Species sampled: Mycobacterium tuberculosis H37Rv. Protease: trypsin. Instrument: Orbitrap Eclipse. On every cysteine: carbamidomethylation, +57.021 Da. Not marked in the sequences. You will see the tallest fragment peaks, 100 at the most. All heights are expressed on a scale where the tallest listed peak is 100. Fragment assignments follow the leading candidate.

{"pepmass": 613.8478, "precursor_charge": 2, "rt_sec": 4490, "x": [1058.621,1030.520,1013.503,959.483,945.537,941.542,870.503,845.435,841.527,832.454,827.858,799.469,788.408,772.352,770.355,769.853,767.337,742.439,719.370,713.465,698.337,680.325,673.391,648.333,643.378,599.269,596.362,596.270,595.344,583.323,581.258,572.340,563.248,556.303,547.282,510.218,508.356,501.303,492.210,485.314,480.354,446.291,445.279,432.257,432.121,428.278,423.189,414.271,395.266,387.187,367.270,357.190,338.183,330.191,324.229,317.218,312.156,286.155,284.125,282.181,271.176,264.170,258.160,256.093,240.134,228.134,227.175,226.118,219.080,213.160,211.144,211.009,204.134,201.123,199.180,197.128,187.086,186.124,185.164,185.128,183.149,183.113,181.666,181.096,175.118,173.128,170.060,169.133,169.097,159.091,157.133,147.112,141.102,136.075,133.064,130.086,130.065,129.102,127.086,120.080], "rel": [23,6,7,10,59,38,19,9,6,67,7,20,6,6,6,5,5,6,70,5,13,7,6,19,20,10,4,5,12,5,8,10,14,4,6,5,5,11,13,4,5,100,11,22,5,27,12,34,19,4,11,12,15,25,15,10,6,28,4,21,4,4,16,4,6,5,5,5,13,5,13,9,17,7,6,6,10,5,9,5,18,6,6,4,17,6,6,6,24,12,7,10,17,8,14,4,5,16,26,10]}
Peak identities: 129.102: y1-H2O, 130.086: y1-NH3, 147.112: y1, 159.091: imm(W), 186.124: y2-H2O, 204.134: y2, 228.134: AGV internal, 258.160: a2, 286.155: b2, 317.218: y3, 357.190: b3, 414.271: y4, 501.303: y5, 572.340: y6, 643.378: y7, 742.439: y8, 799.469: y9, 870.503: y10, 941.542: y11
Candidate: VWAAGVAASPLGK, probability 0.99
PTMs: none
Elemental formula: C57H91N15O15
Mass error: -0.7 ppm
Explained intensity: 22%
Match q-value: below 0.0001
Source protein: Type II NADH:quinone oxidoreductase NdhA (ndhA, P95200)
Protein positions: 275-287
Residues the ladder does not order: V1-W2